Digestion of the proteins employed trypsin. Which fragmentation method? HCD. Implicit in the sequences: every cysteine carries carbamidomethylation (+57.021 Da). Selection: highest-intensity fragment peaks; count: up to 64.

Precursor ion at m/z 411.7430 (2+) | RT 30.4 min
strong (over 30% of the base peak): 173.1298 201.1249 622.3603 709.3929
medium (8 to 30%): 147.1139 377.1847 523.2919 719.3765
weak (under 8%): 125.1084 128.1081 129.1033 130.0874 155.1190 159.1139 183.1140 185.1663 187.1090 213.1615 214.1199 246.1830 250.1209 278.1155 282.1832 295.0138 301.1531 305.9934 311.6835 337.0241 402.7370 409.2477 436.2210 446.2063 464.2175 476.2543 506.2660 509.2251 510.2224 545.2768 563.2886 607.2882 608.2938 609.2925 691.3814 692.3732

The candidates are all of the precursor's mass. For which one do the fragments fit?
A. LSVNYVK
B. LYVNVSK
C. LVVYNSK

Answer: A, LSVNYVK.

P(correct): 99%
Fragment ions: {"129.1033": "y1-H2O", "130.0874": "y1-NH3", "147.1139": "y1", "159.1139": "SV-CO internal", "173.1298": "a2", "183.1140": "b2-H2O", "187.1090": "SV internal", "201.1249": "b2", "214.1199": "VN internal", "246.1830": "y2", "250.1209": "NY-CO internal", "278.1155": "NY internal", "282.1832": "b3-H2O", "301.1531": "SVN internal", "311.6835": "y5++", "377.1847": "VNY internal", "402.7370": "parent-H2O++", "409.2477": "y3", "464.2175": "SVNY internal", "476.2543": "VNYV internal", "506.2660": "y4-NH3", "523.2919": "y4", "622.3603": "y5", "691.3814": "y6-H2O", "692.3732": "y6-NH3", "709.3929": "y6"}